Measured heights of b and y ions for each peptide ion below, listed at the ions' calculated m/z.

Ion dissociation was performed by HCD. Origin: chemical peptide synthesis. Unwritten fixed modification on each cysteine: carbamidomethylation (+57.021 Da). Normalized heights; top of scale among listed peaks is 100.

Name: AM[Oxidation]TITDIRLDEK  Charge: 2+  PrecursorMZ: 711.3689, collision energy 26
147.11 ; intensité 25 <y1>
219.08 ; intensité 44 <b2>
276.16 ; intensité 94 <y2>
320.13 ; intensité 51 <b3>
391.18 ; intensité 6 <y3>
433.21 ; intensité 14 <b4>
495.27 ; intensité 2 <y8++>
504.27 ; intensité 7 <y4>
534.26 ; intensité 4 <b5>
551.81 ; intensité 8 <y9++>
602.33 ; intensité 56 <y10++>
638.32 ; intensité 4 <b11++>
649.29 ; intensité 12 <b6>
660.37 ; intensité 19 <y5>
675.85 ; intensité 25 <y11++>
773.45 ; intensité 61 <y6>
888.48 ; intensité 29 <y7>
918.47 ; intensité 5 <b8>
989.53 ; intensité 100 <y8>
1031.56 ; intensité 4 <b9>
1102.61 ; intensité 36 <y9>
1146.58 ; intensité 75 <b10>
1203.66 ; intensité 77 <y10>
1275.62 ; intensité 13 <b11>

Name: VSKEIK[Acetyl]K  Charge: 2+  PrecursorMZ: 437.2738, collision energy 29
147.11 ; intensité 22 <y1>
187.11 ; intensité 14 <b2>
315.20 ; intensité 2 <b3>
317.22 ; intensité 28 <y2>
344.22 ; intensité 42 <y5++>
387.74 ; intensité 100 <y6++>
430.30 ; intensité 20 <y3>
444.25 ; intensité 7 <b4>
557.33 ; intensité 5 <b5>
559.34 ; intensité 48 <y4>
687.44 ; intensité 36 <y5>
727.43 ; intensité 7 <b6>
774.47 ; intensité 55 <y6>

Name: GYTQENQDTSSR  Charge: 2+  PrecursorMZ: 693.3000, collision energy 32
175.12 ; intensité 7 <y1>
221.09 ; intensité 34 <b2>
262.15 ; intensité 11 <y2>
322.14 ; intensité 15 <b3>
349.18 ; intensité 22 <y3>
404.18 ; intensité 2 <y7++>
450.23 ; intensité 38 <y4>
532.73 ; intensité 4 <y9++>
565.26 ; intensité 42 <y5>
579.24 ; intensité 4 <b5>
583.26 ; intensité 8 <y10++>
693.32 ; intensité 31 <y6>
807.36 ; intensité 80 <y7>
936.40 ; intensité 100 <y8>
1064.46 ; intensité 32 <y9>
1165.51 ; intensité 23 <y10>

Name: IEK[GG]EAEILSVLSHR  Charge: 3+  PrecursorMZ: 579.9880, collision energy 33
175.12 ; intensité 11 <y1>
200.11 ; intensité 1 <y3++>
243.13 ; intensité 10 <b2>
256.65 ; intensité 4 <y4++>
306.18 ; intensité 4 <y5++>
312.18 ; intensité 6 <y2>
349.70 ; intensité 9 <y6++>
399.21 ; intensité 35 <y3>
406.24 ; intensité 7 <y7++>
407.70 ; intensité 4 <b6++>
462.78 ; intensité 1 <y8++>
464.24 ; intensité 2 <b7++>
485.27 ; intensité 7 <b3>
512.29 ; intensité 58 <y4>
520.78 ; intensité 1 <b8++>
562.82 ; intensité 2 <y10++>
611.36 ; intensité 31 <y5>
614.31 ; intensité 5 <b4>
627.35 ; intensité 4 <y11++>
685.35 ; intensité 13 <b5>
698.39 ; intensité 100 <y6>
748.41 ; intensité 10 <y12++>
811.48 ; intensité 38 <y7>
812.94 ; intensité 7 <y13++>
814.39 ; intensité 34 <b6>
924.56 ; intensité 8 <y8>
927.48 ; intensité 23 <b7>
1040.56 ; intensité 2 <b8>
1053.61 ; intensité 4 <y9>
1124.64 ; intensité 5 <y10>
1127.59 ; intensité 2 <b9>
1253.68 ; intensité 2 <y11>

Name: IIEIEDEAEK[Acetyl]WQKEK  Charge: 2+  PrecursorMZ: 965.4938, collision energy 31
227.18 ; intensité 58 <b2>
276.16 ; intensité 12 <y2>
356.22 ; intensité 100 <b3>
404.25 ; intensité 30 <y3>
532.31 ; intensité 27 <y4>
718.39 ; intensité 36 <y5>
852.41 ; intensité 29 <y13++>
888.49 ; intensité 32 <y6>
1017.54 ; intensité 12 <y7>
1088.57 ; intensité 26 <y8>
1217.62 ; intensité 10 <y9>
1332.64 ; intensité 14 <y10>
1461.69 ; intensité 38 <y11>
1574.77 ; intensité 27 <y12>

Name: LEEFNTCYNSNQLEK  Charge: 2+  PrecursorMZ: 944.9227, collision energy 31
147.11 ; intensité 21 <y1>
243.13 ; intensité 100 <b2>
276.16 ; intensité 15 <y2>
372.18 ; intensité 49 <b3>
389.24 ; intensité 22 <y3>
517.30 ; intensité 11 <y4>
519.24 ; intensité 7 <b4>
631.34 ; intensité 13 <y5>
718.37 ; intensité 34 <y6>
734.34 ; intensité 9 <b6>
832.42 ; intensité 34 <y7>
995.48 ; intensité 42 <y8>
1057.43 ; intensité 6 <b8>
1155.51 ; intensité 57 <y9>
1256.56 ; intensité 39 <y10>
1370.60 ; intensité 34 <y11>
1517.67 ; intensité 13 <y12>
1646.71 ; intensité 10 <y13>

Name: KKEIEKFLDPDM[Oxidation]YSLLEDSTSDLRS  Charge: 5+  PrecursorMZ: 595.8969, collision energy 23
106.05 ; intensité 8 <y1>
129.10 ; intensité 9 <b2++>
245.63 ; intensité 2 <y4++>
257.20 ; intensité 2 <b2>
262.15 ; intensité 7 <y2>
289.15 ; intensité 13 <y5++>
339.67 ; intensité 14 <y6++>
375.24 ; intensité 47 <y3>
378.73 ; intensité 2 <b6++>
383.19 ; intensité 4 <y7++>
448.58 ; intensité 16 <b11+++>
452.27 ; intensité 2 <b7++>
490.26 ; intensité 42 <y4>
497.59 ; intensité 39 <b12+++>
499.32 ; intensité 2 <b4>
508.81 ; intensité 7 <b8++>
551.94 ; intensité 4 <b13+++>
561.77 ; intensité 8 <y10++>
566.32 ; intensité 30 <b9++>
577.29 ; intensité 100 <y5>
580.96 ; intensité 21 <b14+++>
614.85 ; intensité 2 <b10++>
618.31 ; intensité 4 <y11++>
618.65 ; intensité 3 <b15+++>
628.37 ; intensité 3 <b5>
656.34 ; intensité 5 <b16+++>
672.36 ; intensité 53 <b11++>
678.34 ; intensité 29 <y6>
699.36 ; intensité 4 <b17+++>
737.70 ; intensité 5 <b18+++>
743.36 ; intensité 2 <y13++>
745.88 ; intensité 61 <b12++>
765.37 ; intensité 13 <y7>
766.71 ; intensité 4 <b19+++>
827.41 ; intensité 20 <b13++>
870.93 ; intensité 17 <b14++>
880.40 ; intensité 14 <y8>
927.47 ; intensité 34 <b15++>
984.01 ; intensité 16 <b16++>
1009.44 ; intensité 9 <y9>
1048.53 ; intensité 3 <b17++>
1131.64 ; intensité 3 <b9>

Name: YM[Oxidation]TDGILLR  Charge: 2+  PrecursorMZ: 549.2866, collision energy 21
175.12 ; intensité 5 <y1>
288.20 ; intensité 5 <y2>
311.11 ; intensité 51 <b2>
401.29 ; intensité 10 <y3>
412.15 ; intensité 7 <b3>
467.75 ; intensité 11 <y8++>
514.37 ; intensité 2 <y4>
527.18 ; intensité 5 <b4>
571.39 ; intensité 13 <y5>
686.42 ; intensité 14 <y6>
697.29 ; intensité 4 <b6>
787.47 ; intensité 100 <y7>
810.37 ; intensité 2 <b7>
923.45 ; intensité 2 <b8>
934.50 ; intensité 6 <y8>

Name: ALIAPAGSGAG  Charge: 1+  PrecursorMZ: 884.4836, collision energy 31
185.13 ; intensité 9 <b2>
298.21 ; intensité 25 <b3>
348.15 ; intensité 6 <y5>
369.25 ; intensité 9 <b4>
419.19 ; intensité 3 <y6>
466.30 ; intensité 3 <b5>
516.24 ; intensité 100 <y7>
537.34 ; intensité 2 <b6>
587.28 ; intensité 26 <y8>
594.36 ; intensité 2 <b7>
681.39 ; intensité 3 <b8>
738.41 ; intensité 2 <b9>
809.45 ; intensité 1 <b10>

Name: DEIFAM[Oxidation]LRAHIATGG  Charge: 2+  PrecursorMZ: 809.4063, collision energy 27
133.06 ; intensité 2 <y2>
234.11 ; intensité 11 <y3>
245.08 ; intensité 49 <b2>
305.15 ; intensité 7 <y4>
358.16 ; intensité 34 <b3>
418.23 ; intensité 10 <y5>
505.23 ; intensité 9 <b4>
521.78 ; intensité 2 <y10++>
555.29 ; intensité 9 <y6>
557.30 ; intensité 4 <y11++>
576.27 ; intensité 6 <b5>
600.80 ; intensité 100 <b10++>
626.33 ; intensité 4 <y7>
630.83 ; intensité 22 <y12++>
657.34 ; intensité 69 <b11++>
687.37 ; intensité 18 <y13++>
692.86 ; intensité 82 <b12++>
723.30 ; intensité 3 <b6>
743.38 ; intensité 37 <b13++>
751.89 ; intensité 5 <y14++>
771.89 ; intensité 14 <b14++>
782.43 ; intensité 14 <y8>
895.51 ; intensité 11 <y9>
992.49 ; intensité 6 <b8>
1042.55 ; intensité 13 <y10>
1063.52 ; intensité 11 <b9>
1113.58 ; intensité 23 <y11>
1200.58 ; intensité 24 <b10>
1260.65 ; intensité 20 <y12>
1313.67 ; intensité 9 <b11>
1373.74 ; intensité 3 <y13>
1384.70 ; intensité 4 <b12>

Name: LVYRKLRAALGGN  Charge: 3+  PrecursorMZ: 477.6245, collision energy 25
133.06 ; intensité 27 <y1>
190.08 ; intensité 7 <y2>
213.16 ; intensité 3 <b2>
247.10 ; intensité 3 <y3>
536.34 ; intensité 4 <b9++>
592.88 ; intensité 18 <b10++>
609.86 ; intensité 13 <y11++>
621.40 ; intensité 31 <b11++>
649.91 ; intensité 100 <b12++>
659.39 ; intensité 5 <y12++>

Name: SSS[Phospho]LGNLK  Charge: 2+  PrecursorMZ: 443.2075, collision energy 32
147.11 ; intensité 31 <y1>
175.07 ; intensité 25 <b2>
260.20 ; intensité 13 <y2>
272.68 ; intensité 3 <y5++>
342.07 ; intensité 3 <b3>
374.24 ; intensité 9 <y3>
431.26 ; intensité 100 <y4>
544.35 ; intensité 34 <y5>
711.34 ; intensité 11 <y6>